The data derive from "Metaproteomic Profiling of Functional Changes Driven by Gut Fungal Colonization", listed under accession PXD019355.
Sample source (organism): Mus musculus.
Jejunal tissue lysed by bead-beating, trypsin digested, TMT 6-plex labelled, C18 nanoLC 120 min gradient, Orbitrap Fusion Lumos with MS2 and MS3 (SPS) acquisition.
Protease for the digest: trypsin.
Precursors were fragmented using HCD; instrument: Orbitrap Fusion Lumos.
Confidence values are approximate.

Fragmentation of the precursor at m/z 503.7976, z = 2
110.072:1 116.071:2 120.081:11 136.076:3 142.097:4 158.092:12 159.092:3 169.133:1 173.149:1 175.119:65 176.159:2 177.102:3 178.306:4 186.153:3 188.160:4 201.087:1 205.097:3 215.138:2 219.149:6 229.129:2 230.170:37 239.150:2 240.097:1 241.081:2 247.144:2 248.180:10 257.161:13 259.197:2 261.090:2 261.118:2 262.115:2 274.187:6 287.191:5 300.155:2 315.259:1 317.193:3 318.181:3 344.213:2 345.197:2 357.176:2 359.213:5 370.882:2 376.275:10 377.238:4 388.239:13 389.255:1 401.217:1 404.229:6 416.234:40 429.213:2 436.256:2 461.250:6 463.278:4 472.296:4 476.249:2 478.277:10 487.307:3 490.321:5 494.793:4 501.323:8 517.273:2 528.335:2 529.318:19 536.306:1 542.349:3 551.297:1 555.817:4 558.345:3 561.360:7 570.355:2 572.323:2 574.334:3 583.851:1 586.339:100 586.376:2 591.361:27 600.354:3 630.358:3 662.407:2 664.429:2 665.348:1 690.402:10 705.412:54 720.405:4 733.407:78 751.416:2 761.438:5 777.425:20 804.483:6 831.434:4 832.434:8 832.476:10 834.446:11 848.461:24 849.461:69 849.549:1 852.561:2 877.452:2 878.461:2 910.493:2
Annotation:
175.119 → y1
274.187 → y2
478.277 → y4
591.361 → y5
720.405 → y6
287.191 → b1
416.234 → b2
529.318 → b3
586.339 → b4
733.407 → b5
832.476 → b6
158.092 → y1-NH3
257.161 → y2-NH3
404.229 → y3-NH3
461.250 → y4-NH3
574.334 → y5-NH3
259.197 → a1
388.239 → a2
501.323 → a3
558.345 → a4
705.412 → a5
804.483 → a6
494.793 → precursor-H2O++
177.102 → internal-GF-CO
205.097 → internal-GF
219.149 → internal-FV-CO
247.144 → internal-FV
300.155 → internal-EIG
318.181 → internal-IGF
120.081 → Imm-F
230.170 → tag ion
Leading candidate: (+229.16)-GEIGFVR
Reliability: 98%
Mods: a TMT 6/10/11-plex tag on the N-terminus; Calculated mass: 1005.5810 Da; Explained intensity: 65%; Bond coverage: 6 of 6; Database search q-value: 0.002; From protein: Mucin-2 (Fcgbp, E9Q9C6); Position in protein: 129-135; Species: Mus musculus; Measured neutral mass: 1005.581 Da; Stretches of unproven order: none